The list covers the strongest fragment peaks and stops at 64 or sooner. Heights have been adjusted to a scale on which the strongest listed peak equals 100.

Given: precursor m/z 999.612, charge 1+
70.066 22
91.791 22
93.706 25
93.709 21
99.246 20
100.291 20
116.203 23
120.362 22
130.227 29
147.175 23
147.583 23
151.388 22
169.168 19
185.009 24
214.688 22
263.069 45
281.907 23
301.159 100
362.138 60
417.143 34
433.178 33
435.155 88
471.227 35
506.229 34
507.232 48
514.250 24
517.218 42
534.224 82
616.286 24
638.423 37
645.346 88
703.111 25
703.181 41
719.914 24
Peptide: KLLPSVTEL
Confidence: 90%
Calculated mass: 998.6012 Da
Bond coverage: 2 of 8
Residues the ladder does not order: K1-L3, P4-V6, T7-L9
Peak labels:
70.066: Imm-P
638.423: b6
645.346: y6

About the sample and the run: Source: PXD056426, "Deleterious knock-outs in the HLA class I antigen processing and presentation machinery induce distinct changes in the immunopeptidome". The biological material was derived from Homo sapiens. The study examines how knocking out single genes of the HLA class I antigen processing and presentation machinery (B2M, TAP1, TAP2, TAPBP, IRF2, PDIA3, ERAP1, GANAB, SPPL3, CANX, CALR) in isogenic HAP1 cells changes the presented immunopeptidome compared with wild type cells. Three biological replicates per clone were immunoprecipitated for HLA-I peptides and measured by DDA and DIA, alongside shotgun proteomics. Digestion enzyme: none used. Fragmentation was carried out by HCD, with Q Exactive HF as the instrument.